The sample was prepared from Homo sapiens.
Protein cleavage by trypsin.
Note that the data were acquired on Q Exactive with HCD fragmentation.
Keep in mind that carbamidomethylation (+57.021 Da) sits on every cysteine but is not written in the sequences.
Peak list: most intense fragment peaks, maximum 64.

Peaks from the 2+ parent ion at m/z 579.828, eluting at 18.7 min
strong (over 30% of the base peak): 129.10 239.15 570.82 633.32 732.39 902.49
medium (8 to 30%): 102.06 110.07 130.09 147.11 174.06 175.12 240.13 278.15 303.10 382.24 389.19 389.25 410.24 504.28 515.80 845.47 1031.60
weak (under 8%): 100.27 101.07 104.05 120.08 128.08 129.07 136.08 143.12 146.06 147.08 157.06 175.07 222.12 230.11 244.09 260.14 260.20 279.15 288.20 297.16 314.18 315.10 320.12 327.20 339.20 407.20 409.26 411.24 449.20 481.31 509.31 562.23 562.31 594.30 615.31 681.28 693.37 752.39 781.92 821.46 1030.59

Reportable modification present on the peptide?
No modification to report.

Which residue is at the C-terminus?
Arginine, symbol R.

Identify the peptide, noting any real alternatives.
1. QKGLVEDTLR [firm]

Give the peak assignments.
a_1 (101.07), immonium E (102.06), y_1 (175.12), b_2-H2O (239.15), b_2-NH3 (240.13), y_2 (288.20), b_3-NH3 (297.16), b_3 (314.18), y_3 (389.25), b_4-H2O (409.26), b_4-NH3 (410.24), y_4 (504.28), b_5-NH3 (509.31), y_9²⁺ (515.80), prec-H2O²⁺ (570.82), y_5-H2O (615.31), y_5 (633.32), y_6 (732.39), b_7-H2O (752.39), y_7 (845.47), y_8 (902.49), y_9 (1030.59)